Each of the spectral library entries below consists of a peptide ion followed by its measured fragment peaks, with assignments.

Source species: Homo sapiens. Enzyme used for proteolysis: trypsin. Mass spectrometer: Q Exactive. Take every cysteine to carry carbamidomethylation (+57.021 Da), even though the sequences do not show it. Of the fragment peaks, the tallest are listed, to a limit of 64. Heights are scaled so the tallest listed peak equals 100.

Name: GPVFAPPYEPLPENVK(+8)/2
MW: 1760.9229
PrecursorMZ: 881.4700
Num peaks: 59
127.086 23 a2
129.102 9
136.076 13 imm(Y)
137.104 12
137.117 25 y1-H2O
144.048 9
155.082 84 b2
155.127 23 y1
166.939 9
167.080 9
169.133 85 int PV-CO
178.054 31
197.129 15 int PV
201.124 14
214.715 10
217.136 11
225.099 12
226.119 21
226.155 38 a3
227.103 25 int EP
229.117 19
231.113 14
233.130 20 int PY-CO
236.140 28 b3-H2O
244.153 10
245.164 17
254.151 42 b3
259.448 12
261.122 14 int PY
273.159 25
276.131 14
280.167 12
297.193 54
303.637 12
308.162 13
325.187 37
330.139 14
330.179 13
341.146 40 int PEN
342.199 19
358.175 18 int PPY
373.223 23 a4
390.166 17 int PYE
399.240 29
401.219 15 b4
414.627 13
444.261 28 a5
454.242 19 b5-H2O
472.256 26 b5
487.220 45 int PPYE
594.332 90 y5
645.844 38 y11++
646.345 49 y11++ 13C
669.363 29
697.356 35 int PPYEPL
804.474 71 y7
1193.614 29 y10
1290.691 100 y11
1508.756 20 b14
How sure: confident

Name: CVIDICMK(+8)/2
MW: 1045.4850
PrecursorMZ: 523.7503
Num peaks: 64
74.060 2
75.076 2
84.044 1
85.011 2
86.096 32 imm(L/I)
87.044 1
90.001 2
90.095 5
92.017 2
104.053 5 imm(M)
110.071 3
116.016 2
120.081 3
120.095 2
123.988 1
131.081 2
133.043 31 a1
136.076 3
137.103 5
137.116 7 y1-H2O
141.102 11
143.119 2
144.012 2
155.127 9 y1
161.038 7
169.097 8
170.064 2
178.052 4
185.127 3
187.090 10
201.123 3 int ID-CO
210.025 3
214.101 6
215.085 22
216.081 4
217.137 2
229.118 4 int ID
232.111 100 a2
234.181 2
246.126 2 int IC-CO
260.106 12 b2
264.084 2 int CM-CO
274.122 4 int IC
286.168 9 y2
292.078 2 int CM
298.140 2
302.133 1
342.202 4 int IDI
359.227 2
373.190 1 b3
389.148 7 int DIC
411.225 1
429.175 2 y3-NH3
446.198 16 y3
455.268 1
474.239 2
488.218 2 b4
502.234 3 int IDIC
513.831 2
559.282 11 y4
652.404 2
674.310 10 y5
787.396 12 y6
788.388 4
How sure: confident

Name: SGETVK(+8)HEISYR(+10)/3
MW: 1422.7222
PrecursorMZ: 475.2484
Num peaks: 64
101.071 6
102.055 47 imm(E)
110.071 33 imm(H)
117.066 44 a2
120.081 11
120.095 7
129.102 8
130.050 6
132.097 7
136.076 16 imm(Y)
137.116 100
141.066 10
145.061 50 b2
153.018 17
157.133 7
159.077 14 int GE-CO
160.042 5
167.103 8
173.128 25 int TV-CO
178.053 15
185.092 4
185.127 41 y1
185.164 7
187.071 21 int GE
187.144 7
197.128 6
201.124 6 int TV
213.087 6 int ET-H2O
215.140 6
220.925 4
223.108 9
231.099 5 int ET
236.185 9 int VK(+8)
238.141 33
267.108 8 int HE
270.109 10 int GET-H2O
274.103 7 b3
288.119 12 int GET
330.169 7 int ETV
348.190 7 y2
357.142 4 b4-H2O
362.181 5
375.151 5 b4
389.696 5
407.707 38 y6++
411.228 9
421.227 7
435.222 35 y3
456.279 7
457.234 4
461.265 6
466.754 5 y7-H2O++
525.295 6 y8++
548.307 41 y4
567.316 5
575.818 16 y9++
585.321 7
640.338 5 y10++
660.342 5 y11-NH3++
668.851 8 y11++
677.349 45 y5
796.382 6
814.408 61 y6
950.518 22 y7
How sure: confident

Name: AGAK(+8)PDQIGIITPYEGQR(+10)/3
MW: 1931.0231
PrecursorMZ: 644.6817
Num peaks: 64
133.043 9
136.076 17 imm(Y)
137.116 46
143.118 7
155.127 8
157.133 12
160.043 28
171.113 12
178.053 45
185.128 39 y1
187.144 30
197.128 8
199.180 66
201.124 12
203.067 7
208.154 7
210.025 27
212.103 14
213.087 12
215.140 23
226.120 7
227.176 24
231.115 7
233.129 15
243.110 8
261.124 7
299.171 6 int QIG
310.213 13 int IIT-H2O
311.172 8
316.153 6
323.072 28
328.225 9 int IIT
341.147 16 int PDQ
370.207 25 y3
380.188 39 y6++
423.731 10 b9++
454.231 8 int PDQI
457.274 9
481.222 9
499.248 17 y4
500.348 6
532.260 7
541.299 8
662.314 20 y5
676.356 27 b7
677.349 13
736.446 7
741.349 7 y6-H2O
757.378 11
758.358 9
759.366 100 y6
787.380 6
816.385 24
820.656 6
846.461 48 b9
847.453 34
848.431 15
854.419 46
860.414 48 y7
870.424 19
959.535 19 b10
973.507 24 y8
1061.550 8
1062.562 15
How sure: confident

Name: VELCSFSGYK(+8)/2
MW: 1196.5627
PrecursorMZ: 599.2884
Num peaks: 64
84.044 7 imm(E-H2O)
84.081 3
86.096 42 imm(L/I)
90.095 10
102.055 23 imm(E)
110.071 2
120.081 9 imm(F)
129.066 3
129.102 7
131.118 12
133.034 3
133.043 21 imm(C(cam))
136.076 11 imm(Y)
137.103 7
137.116 12 y1-H2O
143.118 4
155.127 14 y1
156.102 4
157.061 2
157.134 2
159.092 5
171.113 5
183.113 10
197.128 7
201.123 100 a2
207.112 3 int SF-CO
210.026 2
215.139 9 int EL-CO
220.076 3 int CS-CO
225.123 5 int EL-H2O
229.118 89 b2
235.107 4 int SF
243.134 2 int EL
246.127 3 int LC-CO
248.069 3 int CS
257.095 4
260.139 4
274.121 10 int LC
288.135 4
300.181 2 y2-H2O
304.131 2
318.192 9 y2
361.149 7
363.165 3
375.211 19 y3
377.130 5 int CSF-H2O
385.152 3
395.138 3 int CSF
428.692 3 y7++
444.233 3 y4-H2O
462.245 27 y4
472.185 2
591.298 2 y5-H2O
595.316 5
609.313 11 y5
684.243 2
696.346 33 y6
741.383 4
742.388 8
856.377 32 y7
928.462 3
969.459 25 y8
1080.485 2 y9-H2O
1098.494 4 y9
How sure: confident